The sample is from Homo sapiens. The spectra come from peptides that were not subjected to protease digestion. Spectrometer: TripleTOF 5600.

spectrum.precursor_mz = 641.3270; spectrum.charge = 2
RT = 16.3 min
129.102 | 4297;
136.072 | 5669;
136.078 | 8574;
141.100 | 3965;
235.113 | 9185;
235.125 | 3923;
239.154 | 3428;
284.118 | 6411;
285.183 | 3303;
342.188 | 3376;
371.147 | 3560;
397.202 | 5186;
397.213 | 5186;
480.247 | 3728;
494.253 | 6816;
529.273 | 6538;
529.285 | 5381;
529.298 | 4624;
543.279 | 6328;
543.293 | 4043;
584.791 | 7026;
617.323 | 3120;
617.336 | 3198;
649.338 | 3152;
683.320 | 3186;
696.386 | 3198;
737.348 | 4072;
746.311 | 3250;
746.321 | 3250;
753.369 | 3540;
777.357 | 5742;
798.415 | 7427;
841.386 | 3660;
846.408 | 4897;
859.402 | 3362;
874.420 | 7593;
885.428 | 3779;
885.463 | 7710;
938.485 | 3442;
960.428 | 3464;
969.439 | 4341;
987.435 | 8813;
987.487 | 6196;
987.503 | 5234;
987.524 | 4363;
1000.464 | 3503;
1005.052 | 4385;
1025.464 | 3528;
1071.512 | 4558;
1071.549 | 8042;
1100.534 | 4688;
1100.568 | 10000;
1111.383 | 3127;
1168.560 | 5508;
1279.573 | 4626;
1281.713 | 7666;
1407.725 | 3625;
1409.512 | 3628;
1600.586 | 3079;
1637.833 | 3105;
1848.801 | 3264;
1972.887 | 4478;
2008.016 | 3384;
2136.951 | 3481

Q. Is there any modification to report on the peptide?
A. None to report.

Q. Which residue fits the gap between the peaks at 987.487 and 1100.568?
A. The distance between the peaks is 113.081, which fits the residue mass of leucine or isoleucine (L/I), 113.084.

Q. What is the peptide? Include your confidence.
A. LPADSPTAPHIY
How sure: near certain

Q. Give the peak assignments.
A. 136.078: Y immonium; 342.188: y6-H2O^2; 397.213: b4; 494.253: b10^2; 529.273: y4; 584.791: y11^2; 617.336: internal PTAPHI; 753.369: b8; 798.415: y7; 885.463: y8; 987.487: b10; 1000.464: y9; 1071.512: y10; 1100.568: b11; 1168.560: y11